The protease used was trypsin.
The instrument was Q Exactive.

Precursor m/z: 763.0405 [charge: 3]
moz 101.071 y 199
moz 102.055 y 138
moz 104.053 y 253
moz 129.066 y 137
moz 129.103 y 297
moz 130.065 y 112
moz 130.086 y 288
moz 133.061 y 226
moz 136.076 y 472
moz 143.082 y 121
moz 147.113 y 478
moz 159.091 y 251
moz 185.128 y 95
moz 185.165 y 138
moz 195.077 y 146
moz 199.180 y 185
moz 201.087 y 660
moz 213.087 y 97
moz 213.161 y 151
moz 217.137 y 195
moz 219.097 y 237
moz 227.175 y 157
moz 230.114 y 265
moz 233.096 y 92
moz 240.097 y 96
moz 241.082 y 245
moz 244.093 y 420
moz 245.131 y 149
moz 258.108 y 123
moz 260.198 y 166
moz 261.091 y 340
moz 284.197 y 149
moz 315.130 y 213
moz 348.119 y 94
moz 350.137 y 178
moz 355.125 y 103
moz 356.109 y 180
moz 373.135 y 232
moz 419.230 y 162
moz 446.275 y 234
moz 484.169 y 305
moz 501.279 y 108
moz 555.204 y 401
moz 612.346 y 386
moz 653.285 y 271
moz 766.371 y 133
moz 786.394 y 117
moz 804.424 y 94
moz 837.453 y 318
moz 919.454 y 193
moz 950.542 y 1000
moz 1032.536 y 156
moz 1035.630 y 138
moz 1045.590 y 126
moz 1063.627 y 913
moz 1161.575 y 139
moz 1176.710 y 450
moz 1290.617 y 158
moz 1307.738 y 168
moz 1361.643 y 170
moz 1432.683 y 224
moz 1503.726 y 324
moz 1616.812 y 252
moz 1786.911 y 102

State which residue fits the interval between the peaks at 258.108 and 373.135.
They sit 115.027 apart, and that matches aspartate (D) (residue mass 115.027).

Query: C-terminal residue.
Lysine, symbol K.

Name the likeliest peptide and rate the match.
QEDQAVIAAAEELDKDDWLK (confident)

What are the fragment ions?
ion	m/z
a1	101.071
imm(E)	102.055
y1-H2O	129.103
y1-NH3	130.086
y1	147.113
imm(W)	159.091
a2	230.114
b2-H2O	240.097
b2-NH3	241.082
b2	258.108
y2	260.198
AVI internal	284.197
DQA internal	315.130
b3-H2O	355.125
b3-NH3	356.109
b3	373.135
y3	446.275
b4-NH3	484.169
b5-NH3	555.204
b6-H2O	653.285
b7-H2O	766.371
y6	804.424
y7	919.454
y8	1032.536
y9	1161.575
y10	1290.617
y11	1361.643
y12	1432.683
y13	1503.726
y14	1616.812
y16	1786.911

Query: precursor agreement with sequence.
Referenced to the computed m/z of 763.0411, the error is -0.8 ppm.

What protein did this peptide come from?
Isochorismate synthase MenF (menF, P23973), residues 191 to 210.